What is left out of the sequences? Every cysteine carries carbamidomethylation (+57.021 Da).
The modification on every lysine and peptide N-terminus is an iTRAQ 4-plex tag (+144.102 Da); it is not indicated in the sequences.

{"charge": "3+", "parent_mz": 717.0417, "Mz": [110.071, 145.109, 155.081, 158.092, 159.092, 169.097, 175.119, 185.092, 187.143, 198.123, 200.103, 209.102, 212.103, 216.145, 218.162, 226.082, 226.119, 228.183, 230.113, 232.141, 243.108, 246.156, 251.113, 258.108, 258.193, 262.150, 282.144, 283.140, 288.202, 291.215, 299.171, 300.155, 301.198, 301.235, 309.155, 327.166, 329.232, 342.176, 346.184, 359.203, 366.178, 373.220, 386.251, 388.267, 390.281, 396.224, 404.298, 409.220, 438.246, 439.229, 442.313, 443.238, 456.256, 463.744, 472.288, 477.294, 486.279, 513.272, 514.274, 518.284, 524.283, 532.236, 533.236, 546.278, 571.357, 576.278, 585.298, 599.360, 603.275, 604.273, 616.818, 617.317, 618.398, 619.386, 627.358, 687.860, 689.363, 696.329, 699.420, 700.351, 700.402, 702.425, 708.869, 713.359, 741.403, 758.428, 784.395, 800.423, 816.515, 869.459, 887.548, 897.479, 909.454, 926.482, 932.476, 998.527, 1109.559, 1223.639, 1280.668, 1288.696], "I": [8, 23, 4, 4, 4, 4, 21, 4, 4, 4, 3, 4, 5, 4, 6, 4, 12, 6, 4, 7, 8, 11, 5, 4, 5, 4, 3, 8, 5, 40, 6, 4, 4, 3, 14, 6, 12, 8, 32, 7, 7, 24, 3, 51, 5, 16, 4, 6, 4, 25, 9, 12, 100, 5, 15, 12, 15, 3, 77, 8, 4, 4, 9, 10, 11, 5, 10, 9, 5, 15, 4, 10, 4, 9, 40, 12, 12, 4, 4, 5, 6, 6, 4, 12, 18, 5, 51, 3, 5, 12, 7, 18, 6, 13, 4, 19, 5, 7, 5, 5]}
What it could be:
1. SNPAINQGPQTIAQEPPSR (0.99)
Mods: only the fixed ones
Formula: C88[13C]3H149N28[15N]O31
Precursor mass error: -0.6 ppm
Taxon: Mus musculus
Precursor neutral mass: 2148.103 Da
Order taken from the database: P9-Q10
What each peak is: 145.109 [cleaved tag], 155.081 [internal GP], 158.092 [y1-NH3], 169.097 [internal PA], 175.119 [y1], 185.092 [internal PS], 198.123 [internal PQ-CO], 200.103 [internal AQ], 212.103 [internal NP], 226.119 [internal PQ], 230.113 [internal QT], 232.141 [b1], 243.108 [internal NQ], 258.108 [internal QE], 262.150 [y2], 282.144 [internal PPS], 283.140 [internal NPA], 299.171 [internal AIN], 309.155 [internal PQT-H2O], 327.166 [internal PQT], 342.176 [y3-NH3], 346.184 [b2], 359.203 [y3], 396.224 [internal NPAI], 438.246 [y4-H2O], 439.229 [y4-NH3], 443.238 [b3], 456.256 [y4], 486.279 [a4], 514.274 [b4], 524.283 [internal PAINQ], 585.298 [y5], 599.360 [a5], 627.358 [b5], 696.329 [y6-NH3], 713.359 [y6], 741.403 [b6], 784.395 [y7], 869.459 [b7], 897.479 [y8], 909.454 [b8-NH3], 926.482 [b8], 998.527 [y9], 1109.559 [y10-NH3], 1223.639 [y11], 1280.668 [y12]

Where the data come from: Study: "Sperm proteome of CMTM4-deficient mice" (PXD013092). The sample was prepared from Mus musculus. Sample details: material: sperm; itraq mix: Cmtm4 knockout and wild type. Enzyme: trypsin. Spectra were acquired on Q Exactive.